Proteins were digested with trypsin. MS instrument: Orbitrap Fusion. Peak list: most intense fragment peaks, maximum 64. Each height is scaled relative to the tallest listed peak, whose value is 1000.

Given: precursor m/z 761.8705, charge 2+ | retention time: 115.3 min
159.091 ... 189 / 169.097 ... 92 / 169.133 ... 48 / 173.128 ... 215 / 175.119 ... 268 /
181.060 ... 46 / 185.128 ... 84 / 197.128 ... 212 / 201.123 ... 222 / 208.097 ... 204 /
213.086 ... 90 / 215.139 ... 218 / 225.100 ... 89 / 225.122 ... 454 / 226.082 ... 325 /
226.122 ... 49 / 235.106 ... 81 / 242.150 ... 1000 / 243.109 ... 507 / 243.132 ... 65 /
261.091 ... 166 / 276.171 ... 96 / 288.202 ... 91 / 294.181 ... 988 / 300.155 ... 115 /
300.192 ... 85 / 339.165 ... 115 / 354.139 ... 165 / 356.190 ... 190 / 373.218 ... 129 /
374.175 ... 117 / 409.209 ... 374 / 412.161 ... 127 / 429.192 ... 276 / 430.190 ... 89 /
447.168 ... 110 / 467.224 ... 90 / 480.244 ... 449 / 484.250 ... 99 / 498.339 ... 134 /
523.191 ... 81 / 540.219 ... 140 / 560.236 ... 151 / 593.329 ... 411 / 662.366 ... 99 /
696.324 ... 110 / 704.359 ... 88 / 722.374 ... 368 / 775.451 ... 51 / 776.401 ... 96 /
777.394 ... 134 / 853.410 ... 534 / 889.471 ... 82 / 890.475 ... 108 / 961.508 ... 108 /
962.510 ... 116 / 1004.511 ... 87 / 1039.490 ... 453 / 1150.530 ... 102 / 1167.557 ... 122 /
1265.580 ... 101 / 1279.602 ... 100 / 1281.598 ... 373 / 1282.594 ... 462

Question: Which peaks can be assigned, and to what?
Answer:
ion	m/z
y2 +FK	294.181
y3 +D	409.209
y4 +A	480.244
y5 +L	593.329
y6 +E	722.374
y7 +M	853.410
y8 +W	1039.490
y9 +Q	1167.557
y10 +N	1281.598
b2 +LQ	242.150
b3 +N	356.190
b4 +Q	484.250
y2-18	276.171
y6-18	704.359
y9-17	1150.530
y11-18(2+)	696.324
b2-17	225.122
b3-17	339.165
b4-17	467.224
internal LA	185.128
internal EL-28	215.139
internal QN	243.109
internal EL	243.132
internal ME	261.091
internal LAD	300.155
internal MEL	374.175
internal WME	447.168
imm W	159.091
y10 13C	1282.594

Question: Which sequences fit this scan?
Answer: LQNQWMELADFK
Conf.: 99%

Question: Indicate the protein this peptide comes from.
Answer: Heme A synthase (ctaA, Q5LRS1, Ruegeria pomeroyi), residues 99 to 110.

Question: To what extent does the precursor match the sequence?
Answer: From the calculated m/z, 761.8716, an error of -1.4 ppm follows.

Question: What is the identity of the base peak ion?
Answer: m/z 242.150 = b2; the first 2 residues (LQ), charge 1+.